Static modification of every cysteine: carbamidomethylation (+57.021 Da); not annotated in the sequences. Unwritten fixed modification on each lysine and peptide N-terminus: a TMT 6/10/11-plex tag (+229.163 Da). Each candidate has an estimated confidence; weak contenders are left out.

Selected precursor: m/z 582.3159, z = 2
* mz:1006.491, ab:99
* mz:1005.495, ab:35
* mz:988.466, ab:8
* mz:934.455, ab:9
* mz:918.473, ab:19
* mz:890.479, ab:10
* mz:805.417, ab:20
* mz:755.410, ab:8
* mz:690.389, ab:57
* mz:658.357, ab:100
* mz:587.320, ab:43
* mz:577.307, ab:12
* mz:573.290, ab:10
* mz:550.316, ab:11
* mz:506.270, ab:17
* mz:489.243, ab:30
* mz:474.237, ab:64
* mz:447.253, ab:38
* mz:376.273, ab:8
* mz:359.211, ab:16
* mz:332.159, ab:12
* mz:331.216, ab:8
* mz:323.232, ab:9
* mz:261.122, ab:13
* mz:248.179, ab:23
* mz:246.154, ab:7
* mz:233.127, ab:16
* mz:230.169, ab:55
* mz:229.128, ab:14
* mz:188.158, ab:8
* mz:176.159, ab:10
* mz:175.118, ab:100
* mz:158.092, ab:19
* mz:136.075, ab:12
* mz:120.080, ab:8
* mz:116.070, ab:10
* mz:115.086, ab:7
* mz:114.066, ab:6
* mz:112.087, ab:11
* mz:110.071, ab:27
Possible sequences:
* EDLAPYAR (confidence 99%)
Modified residues: only the fixed ones
Chemical formula: C49[13C]4H83N12[15N]O16
Theoretical neutral mass: 1162.6185 Da
Explained intensity: 67%
Bonds covered: 7 of 7
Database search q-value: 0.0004
Order not fixed by the main ion series: none
Peak annotations: y1 175.12 | b4 658.36 | b2 474.24 | y6 690.39 | cleaved tag 230.17 | b3 587.32 | y4-NH3 489.24 | y7 805.42 | y1-NH3 158.09 | b6 918.47 | y4 506.27 | b1 359.21 | internal-PY-CO 233.13 | y2-NH3 229.13 | internal-PY 261.12 | internal-APY 332.16 | y5 577.31 | immonium Y 136.08 | immonium R-NH3 112.09 | a6 890.48 | b5 755.41 | a1 331.22 | y2 246.15

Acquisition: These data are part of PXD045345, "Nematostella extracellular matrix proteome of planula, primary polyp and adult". Organism of origin: Nematostella vectensis. Experimental condition: material: decellularized mesoglea (extracellular matrix). Proteins were subjected to digestion with trypsin. The mass spectrometer used for acquisition was Q Exactive.